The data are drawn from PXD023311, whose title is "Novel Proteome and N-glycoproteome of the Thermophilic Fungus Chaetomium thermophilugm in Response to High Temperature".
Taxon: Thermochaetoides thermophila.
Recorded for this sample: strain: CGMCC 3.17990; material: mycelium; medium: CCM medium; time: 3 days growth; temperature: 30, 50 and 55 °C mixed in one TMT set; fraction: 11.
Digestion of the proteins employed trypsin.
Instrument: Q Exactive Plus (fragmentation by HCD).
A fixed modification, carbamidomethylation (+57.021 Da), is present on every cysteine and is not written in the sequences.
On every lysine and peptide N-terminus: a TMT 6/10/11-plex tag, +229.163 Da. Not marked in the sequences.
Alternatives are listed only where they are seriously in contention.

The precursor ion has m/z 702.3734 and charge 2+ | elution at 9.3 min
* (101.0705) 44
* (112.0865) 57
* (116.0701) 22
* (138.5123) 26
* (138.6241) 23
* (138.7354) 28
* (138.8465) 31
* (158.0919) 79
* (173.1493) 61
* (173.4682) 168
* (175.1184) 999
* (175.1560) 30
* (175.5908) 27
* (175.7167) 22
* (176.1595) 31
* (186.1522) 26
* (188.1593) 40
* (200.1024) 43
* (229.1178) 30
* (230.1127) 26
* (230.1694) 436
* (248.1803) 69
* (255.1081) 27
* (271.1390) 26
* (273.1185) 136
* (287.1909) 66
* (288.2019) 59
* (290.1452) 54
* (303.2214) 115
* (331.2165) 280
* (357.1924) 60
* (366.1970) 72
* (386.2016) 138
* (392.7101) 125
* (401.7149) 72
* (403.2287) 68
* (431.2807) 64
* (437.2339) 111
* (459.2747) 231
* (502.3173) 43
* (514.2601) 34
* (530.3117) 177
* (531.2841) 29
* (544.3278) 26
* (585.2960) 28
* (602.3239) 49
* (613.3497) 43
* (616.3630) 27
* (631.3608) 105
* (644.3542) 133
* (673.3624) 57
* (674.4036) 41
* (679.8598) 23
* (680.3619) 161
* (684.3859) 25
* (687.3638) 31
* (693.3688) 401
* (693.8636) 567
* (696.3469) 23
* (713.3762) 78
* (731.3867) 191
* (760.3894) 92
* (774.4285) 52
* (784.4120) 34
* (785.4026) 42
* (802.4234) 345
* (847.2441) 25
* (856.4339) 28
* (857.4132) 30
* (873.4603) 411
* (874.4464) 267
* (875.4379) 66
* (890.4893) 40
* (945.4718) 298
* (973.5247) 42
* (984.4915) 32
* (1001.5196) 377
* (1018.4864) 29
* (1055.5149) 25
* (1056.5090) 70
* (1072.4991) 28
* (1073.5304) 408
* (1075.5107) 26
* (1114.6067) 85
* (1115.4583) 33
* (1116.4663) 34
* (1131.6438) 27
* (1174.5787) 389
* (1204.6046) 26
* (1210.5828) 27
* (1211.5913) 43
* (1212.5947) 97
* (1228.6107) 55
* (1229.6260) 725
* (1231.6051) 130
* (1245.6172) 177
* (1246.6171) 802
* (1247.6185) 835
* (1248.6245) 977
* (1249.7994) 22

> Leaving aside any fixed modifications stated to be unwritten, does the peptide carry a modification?
No, none to report.

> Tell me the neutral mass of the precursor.
The m/z less the proton mass (1.00728), all multiplied by 2, is 1402.732 Da.

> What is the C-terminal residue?
R (arginine).

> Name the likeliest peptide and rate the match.
TQANSAAQLDR (secure, 99%)

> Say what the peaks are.
Imm-Q 101.0705, Imm-R-NH3 112.0865, y_1-NH3 158.0919, y_1 175.1184, internal-QA 200.1024, internal-LD 229.1178, internal-SAA 230.1127, intact tag 230.1694, internal-AAQ 271.1390, y_2-NH3 273.1185, y_2 290.1452, a_1 303.2214, b_1 331.2165, y_3-NH3 386.2016, y_3 403.2287, a_2 431.2807, b_2 459.2747, a_3 502.3173, y_4-NH3 514.2601, b_3 530.3117, y_4 531.2841, y_5-NH3 585.2960, y_5 602.3239, a_4 616.3630, b_4 644.3542, y_6 673.3624, p-H2O++ 693.3688, p-NH3++ 693.8636, b_5-H2O 713.3762, b_5 731.3867, y_7 760.3894, a_6 774.4285, b_6-H2O 784.4120, b_6-NH3 785.4026, b_6 802.4234, b_7-NH3 856.4339, y_8-NH3 857.4132, b_7 873.4603, y_9 945.4718, a_8 973.5247, b_8-NH3 984.4915, b_8 1001.5196, y_10-H2O 1055.5149, y_10-NH3 1056.5090, y_10 1073.5304, b_9 1114.6067, b_10-NH3 1212.5947, b_10 1229.6260

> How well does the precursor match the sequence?
The theoretical value, m/z 702.3756, yields a relative error of -3.2 ppm.

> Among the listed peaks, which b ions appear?
b1, b2, b3, b4, b5, b6, b7, b8, b9 and b10.

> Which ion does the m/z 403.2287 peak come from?
The peak at m/z 403.2287 belongs to y_3, i.e. the last 3 residues (LDR), charge 1+.

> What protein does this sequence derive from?
Mitochondrial exoribonuclease II-like protein (CTHT_0059740, G0SEU5, Chaetomium thermophilum), residues 422 to 432.